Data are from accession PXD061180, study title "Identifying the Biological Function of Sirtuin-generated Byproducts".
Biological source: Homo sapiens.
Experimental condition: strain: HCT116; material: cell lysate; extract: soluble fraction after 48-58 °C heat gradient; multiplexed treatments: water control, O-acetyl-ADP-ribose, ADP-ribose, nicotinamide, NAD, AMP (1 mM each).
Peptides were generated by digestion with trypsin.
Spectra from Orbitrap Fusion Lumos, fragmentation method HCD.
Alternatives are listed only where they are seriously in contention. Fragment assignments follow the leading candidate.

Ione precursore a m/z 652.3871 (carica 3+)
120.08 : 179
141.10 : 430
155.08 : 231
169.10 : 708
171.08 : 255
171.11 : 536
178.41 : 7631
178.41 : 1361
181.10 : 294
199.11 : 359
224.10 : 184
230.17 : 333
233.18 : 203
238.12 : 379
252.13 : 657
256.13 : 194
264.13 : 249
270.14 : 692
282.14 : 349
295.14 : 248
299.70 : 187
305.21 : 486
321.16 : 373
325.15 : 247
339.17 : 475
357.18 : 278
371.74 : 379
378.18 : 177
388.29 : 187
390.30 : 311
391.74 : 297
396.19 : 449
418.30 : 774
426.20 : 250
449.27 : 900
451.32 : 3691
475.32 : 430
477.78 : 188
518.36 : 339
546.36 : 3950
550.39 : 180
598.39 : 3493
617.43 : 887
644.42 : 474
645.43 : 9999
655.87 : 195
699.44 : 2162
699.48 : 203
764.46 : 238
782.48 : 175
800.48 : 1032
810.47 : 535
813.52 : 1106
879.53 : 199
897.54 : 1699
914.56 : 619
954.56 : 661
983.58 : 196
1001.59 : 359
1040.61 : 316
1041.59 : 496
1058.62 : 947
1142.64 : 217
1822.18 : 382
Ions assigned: 120.08 -> immonium F | 141.10 -> int(PA-CO) | 155.08 -> int(GP) | 169.10 -> int(PA) | 171.11 -> int(AV) | 181.10 -> int(PT-H2O) | 199.11 -> int(PT) | 238.12 -> int(GPT-H2O) | 252.13 -> int(PAT-H2O) | 256.13 -> int(GPT) | 270.14 -> int(PAT) | 299.70 -> y2 2+ | 305.21 -> intact tag | 357.18 -> int(PATS) | 390.30 -> a1 | 391.74 -> y4-H2O 2+ | 418.30 -> b1 | 449.27 -> y5 2+ | 451.32 -> y1 | 475.32 -> b2 | 477.78 -> y6 2+ | 518.36 -> a3 | 546.36 -> b3 | 598.39 -> y2 | 617.43 -> a4 | 645.43 -> b4 | 655.87 -> y10 2+ | 699.44 -> y3 | 782.48 -> y4-H2O | 800.48 -> y4 | 813.52 -> b6 | 879.53 -> y5-H2O | 897.54 -> y5 | 914.56 -> b7 | 954.56 -> y6 | 983.58 -> b8-H2O | 1001.59 -> b8 | 1040.61 -> b9-H2O | 1041.59 -> y7 | 1058.62 -> b9 | 1142.64 -> y8
Rank 1: [TMTpro]-LGAVPATSGPTTFK[TMTpro]
Reliability: 99%
Mass error: +0.5 ppm
Backbone bonds with an ion: 12 of 13
Precursor neutral mass: 1954.139 Da
Stretches of unproven order: P5-A6